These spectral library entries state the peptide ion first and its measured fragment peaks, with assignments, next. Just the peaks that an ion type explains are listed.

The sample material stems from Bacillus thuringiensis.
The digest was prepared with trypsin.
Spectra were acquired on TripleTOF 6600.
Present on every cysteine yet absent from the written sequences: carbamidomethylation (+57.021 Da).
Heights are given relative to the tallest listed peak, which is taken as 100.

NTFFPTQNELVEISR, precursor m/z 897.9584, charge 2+
120.0803  23 = immonium F
175.1215  3 = y1
188.1049  4 = a2
198.0893  3 = b2-18
216.0986  16 = b2
262.1495  7 = y2
335.1714  8 = a3
345.1539  14 = b3-18
363.1667  22 = b3
375.2286  5 = y3
441.2068  3 = int PTQN
482.2395  3 = a4
504.2756  8 = y4
510.2330  5 = b4
603.3412  4 = y5
643.3390  15 = y11(2+)
716.4239  6 = y6
959.5079  13 = y8
1070.5446  4 = y9-17
1087.5632  7 = y9
1188.6304  9 = y10
1267.6688  3 = y11-18
1268.6494  5 = y11-17
1285.6742  100 = y11
1432.7393  7 = y12
Estimated confidence: confident, 99%